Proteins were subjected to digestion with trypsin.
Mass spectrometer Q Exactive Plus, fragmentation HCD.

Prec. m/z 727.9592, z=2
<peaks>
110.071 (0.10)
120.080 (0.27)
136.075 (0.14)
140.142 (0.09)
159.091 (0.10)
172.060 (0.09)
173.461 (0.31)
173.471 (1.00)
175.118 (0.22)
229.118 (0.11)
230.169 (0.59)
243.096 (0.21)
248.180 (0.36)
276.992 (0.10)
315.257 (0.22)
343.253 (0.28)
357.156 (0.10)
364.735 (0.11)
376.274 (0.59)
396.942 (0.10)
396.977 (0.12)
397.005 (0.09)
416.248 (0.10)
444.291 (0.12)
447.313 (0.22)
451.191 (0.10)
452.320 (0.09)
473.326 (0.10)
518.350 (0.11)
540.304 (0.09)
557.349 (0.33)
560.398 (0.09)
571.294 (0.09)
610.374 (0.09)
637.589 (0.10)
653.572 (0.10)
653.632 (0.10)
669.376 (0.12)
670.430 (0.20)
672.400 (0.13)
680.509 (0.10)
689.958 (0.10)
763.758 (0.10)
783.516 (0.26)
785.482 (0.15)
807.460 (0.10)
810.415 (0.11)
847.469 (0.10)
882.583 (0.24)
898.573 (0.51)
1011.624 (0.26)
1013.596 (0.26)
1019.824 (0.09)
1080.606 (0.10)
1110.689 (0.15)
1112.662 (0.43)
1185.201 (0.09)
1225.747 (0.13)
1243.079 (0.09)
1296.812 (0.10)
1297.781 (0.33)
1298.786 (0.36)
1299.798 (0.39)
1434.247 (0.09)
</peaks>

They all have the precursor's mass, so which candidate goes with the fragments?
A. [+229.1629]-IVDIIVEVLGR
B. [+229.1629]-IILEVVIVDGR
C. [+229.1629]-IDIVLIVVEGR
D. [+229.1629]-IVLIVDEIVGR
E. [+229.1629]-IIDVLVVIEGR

Choose A, [+229.1629]-IVDIIVEVLGR. Matched b and y ions per candidate: 14 for A, 3 for B, 7 for C, 7 for D and 8 for E.

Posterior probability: 0.99
Peak assignments: cleaved tag 230.169 | y8 898.573 | y10 1112.662 | b3 557.349 | b1 343.253 | b7 1011.624 | b5 783.516 | y9 1013.596 | b6 882.583 | a1 315.257 | y1 175.118 | b4 670.430 | y7 785.482 | b8 1110.689 | y6 672.400 | y4 444.291